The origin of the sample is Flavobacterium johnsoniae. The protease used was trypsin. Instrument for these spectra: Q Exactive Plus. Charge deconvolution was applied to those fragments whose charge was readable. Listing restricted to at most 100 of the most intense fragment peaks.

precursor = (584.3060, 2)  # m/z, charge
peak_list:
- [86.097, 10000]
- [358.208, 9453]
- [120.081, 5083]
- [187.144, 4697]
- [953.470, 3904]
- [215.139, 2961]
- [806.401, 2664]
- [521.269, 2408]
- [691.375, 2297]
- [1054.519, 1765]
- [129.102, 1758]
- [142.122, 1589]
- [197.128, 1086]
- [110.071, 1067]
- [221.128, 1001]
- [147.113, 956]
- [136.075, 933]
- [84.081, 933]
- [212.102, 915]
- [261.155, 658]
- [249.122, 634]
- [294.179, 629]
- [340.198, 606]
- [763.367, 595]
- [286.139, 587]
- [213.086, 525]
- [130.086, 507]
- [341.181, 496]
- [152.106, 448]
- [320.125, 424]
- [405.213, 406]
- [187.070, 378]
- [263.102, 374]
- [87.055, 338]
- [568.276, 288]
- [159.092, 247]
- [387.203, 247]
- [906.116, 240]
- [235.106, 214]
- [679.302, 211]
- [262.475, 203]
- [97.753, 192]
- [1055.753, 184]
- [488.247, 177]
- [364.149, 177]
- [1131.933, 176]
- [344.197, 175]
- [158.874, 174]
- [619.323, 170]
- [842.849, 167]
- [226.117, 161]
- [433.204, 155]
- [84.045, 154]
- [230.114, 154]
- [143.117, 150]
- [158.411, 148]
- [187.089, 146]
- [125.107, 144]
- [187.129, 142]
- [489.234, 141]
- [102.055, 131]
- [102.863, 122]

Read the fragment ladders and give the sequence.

The precursor appears at m/z 584.3060 with charge 2+; its neutral mass is 1166.597 Da.

Here is the y series, read from the C-terminus and starting from water plus a proton (19.018):
y1 147.113: +128.095 = K
y2 261.155: +114.042 = N
y3 358.208: +97.053 = P
y4 521.269: +163.061 = Y
y6 691.375: +170.106 = a gap, perhaps A + V, or G + L/I
y7 806.401: +115.026 = D
y8 953.470: +147.069 = F
y9 1054.519: +101.049 = T
MH+ - last y ion: 113.09 = L/I

Sequence with mass gaps: LTFD[170.106]YPNK. Read L as L or I.

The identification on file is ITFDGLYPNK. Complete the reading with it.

170.106: GL, 170.106 by calculation
The peptide's calculated mass is 1166.597 Da.

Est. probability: 99%
Marked peaks:
84.081	K-NH3 immonium
86.097	L/I immonium
87.055	N immonium
120.081	F immonium
129.102	y1-H2O+
130.086	y1-NH3+
136.075	Y immonium
147.113	y1+
187.144	a2+
197.128	b2-H2O+
212.102	internal PN
215.139	b2+
221.128	internal TF-CO
235.106	internal FD-CO
249.122	internal TF
261.155	y2+
263.102	internal FD
286.139	internal DGL
320.125	internal FDG
340.198	y3-H2O+
341.181	y3-NH3+
344.197	b3-H2O+
358.208	y3+
364.149	internal TFD
433.204	internal FDGL
488.247	internal LYPN
521.269	y4+
691.375	y6+
806.401	y7+
953.470	y8+
1054.519	y9+